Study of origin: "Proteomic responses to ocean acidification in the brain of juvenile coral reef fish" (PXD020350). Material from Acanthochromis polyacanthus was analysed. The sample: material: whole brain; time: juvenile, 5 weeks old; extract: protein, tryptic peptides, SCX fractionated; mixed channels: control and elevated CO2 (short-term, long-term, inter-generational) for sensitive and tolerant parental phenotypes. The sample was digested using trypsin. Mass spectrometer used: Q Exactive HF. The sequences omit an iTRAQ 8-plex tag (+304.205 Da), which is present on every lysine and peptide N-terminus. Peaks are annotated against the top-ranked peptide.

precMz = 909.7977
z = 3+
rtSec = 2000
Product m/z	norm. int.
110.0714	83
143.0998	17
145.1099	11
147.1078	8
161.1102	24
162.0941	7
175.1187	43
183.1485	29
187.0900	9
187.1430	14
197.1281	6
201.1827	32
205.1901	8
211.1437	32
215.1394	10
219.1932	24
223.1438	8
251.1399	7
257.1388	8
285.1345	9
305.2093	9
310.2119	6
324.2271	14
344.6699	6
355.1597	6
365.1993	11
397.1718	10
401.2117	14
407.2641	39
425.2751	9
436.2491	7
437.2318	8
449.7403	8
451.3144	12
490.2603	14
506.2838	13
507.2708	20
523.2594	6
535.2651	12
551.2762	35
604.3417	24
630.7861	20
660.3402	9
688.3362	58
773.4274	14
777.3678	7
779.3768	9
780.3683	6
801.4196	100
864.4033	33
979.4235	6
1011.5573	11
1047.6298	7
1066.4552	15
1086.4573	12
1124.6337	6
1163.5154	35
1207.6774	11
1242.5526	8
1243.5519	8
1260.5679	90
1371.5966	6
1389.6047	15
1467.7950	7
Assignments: [(175.1187, "y1 +R"), (490.2603, "y4 +LSD"), (777.3678, "y7 +SAE"), (864.4033, "y8 +S"), (979.4235, "y9 +D"), (1066.4552, "y10 +S"), (1163.5154, "y11 +P"), (1260.5679, "y12 +P"), (630.7861, "y12 2+"), (1389.6047, "y13 +E"), (436.2491, "b1 +M"), (551.2762, "b2 +D"), (688.3362, "b3 +H"), (344.6699, "b3 2+"), (801.4196, "b4 +L"), (401.2117, "b4 2+"), (449.7403, "b5 2+ +P"), (1011.5573, "b6 +L"), (506.2838, "b6 2+"), (1124.6337, "b7 +L"), (1467.7950, "b10 +TIE"), (1242.5526, "y12-H2O"), (1243.5519, "y12-NH3"), (1371.5966, "y13-H2O"), (1207.6774, "b8-H2O"), (604.3417, "b8-H2O 2+"), (660.3402, "a3"), (773.4274, "a4"), (183.1485, "LP-CO internal"), (187.1430, "LT-CO internal"), (197.1281, "LT-H2O internal"), (211.1437, "LP internal"), (215.1394, "LT internal"), (324.2271, "LPL internal"), (397.1718, "PPSD internal"), (425.2751, "PLLT internal"), (110.0714, "immonium H"), (305.2093, "tag ion")]
Peptide candidates:
  MDHLPLLTIEPPSDSSAELSDR | 0.99
Elemental formula: C110[13C]7H191N30[15N]O41S | Theoretical neutral mass: 2726.3740 Da | Mass error: -1.0 ppm | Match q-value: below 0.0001 | Neutral mass: 2726.371 Da